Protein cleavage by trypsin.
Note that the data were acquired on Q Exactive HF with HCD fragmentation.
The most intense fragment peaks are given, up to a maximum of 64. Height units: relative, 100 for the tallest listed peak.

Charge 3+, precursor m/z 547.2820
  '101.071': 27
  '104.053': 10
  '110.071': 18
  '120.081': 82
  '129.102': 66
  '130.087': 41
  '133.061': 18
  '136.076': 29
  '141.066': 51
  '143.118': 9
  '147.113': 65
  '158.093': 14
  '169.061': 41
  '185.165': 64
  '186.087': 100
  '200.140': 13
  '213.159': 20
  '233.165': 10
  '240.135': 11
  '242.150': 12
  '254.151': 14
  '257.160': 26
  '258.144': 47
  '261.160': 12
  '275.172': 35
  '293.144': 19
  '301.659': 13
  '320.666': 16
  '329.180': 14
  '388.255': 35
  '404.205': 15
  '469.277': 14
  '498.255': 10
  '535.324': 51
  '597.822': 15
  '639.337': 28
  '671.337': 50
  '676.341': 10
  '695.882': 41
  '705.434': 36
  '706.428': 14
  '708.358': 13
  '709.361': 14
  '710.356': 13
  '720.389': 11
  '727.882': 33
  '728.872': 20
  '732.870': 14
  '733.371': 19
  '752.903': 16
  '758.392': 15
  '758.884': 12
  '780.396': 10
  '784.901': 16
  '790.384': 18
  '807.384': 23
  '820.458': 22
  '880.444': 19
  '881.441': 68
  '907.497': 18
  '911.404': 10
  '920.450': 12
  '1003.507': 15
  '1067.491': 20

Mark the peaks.
147.113 [y1] | 275.172 [y2] | 388.255 [y3] | 535.324 [y4] | 705.434 [y6] | 820.458 [y7] | 907.497 [y8] | 597.822 [y10++] | 671.337 [y11++] | 727.882 [y12++] | 784.901 [y13++] | 186.087 [b2] | 301.659 [b5++] | 129.102 [y1-H2O] | 130.087 [y1-NH3] | 257.160 [y2-H2O] | 258.144 [y2-NH3] | 639.337 [y11-CH4SO++] | 695.882 [y12-CH4SO++] | 752.903 [y13-CH4SO++] | 169.061 [b2-NH3] | 293.144 [b5-NH3++] | 158.093 [a2] | 233.165 [LF-CO internal] | 242.150 [LQ internal] | 261.160 [LF internal] | 101.071 [immonium Q] | 104.053 [immonium M] | 120.081 [immonium F]

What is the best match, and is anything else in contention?
ANIM(+15.99)RMSDGLFLQK, probability 0.90 or ANIMRM(+15.99)SDGLFLQK, probability 0.10
Localization is not certain.

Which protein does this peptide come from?
Isocitrate dehydrogenase [NAD] subunit alpha, mitochondrial (Idh3a, Q9D6R2), residues 201 to 214.

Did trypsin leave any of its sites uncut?
The enzyme failed to cut after R5, giving a count of 1.

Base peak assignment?
At m/z 186.087: b2, corresponding to the first 2 residues (AN), charge 1+.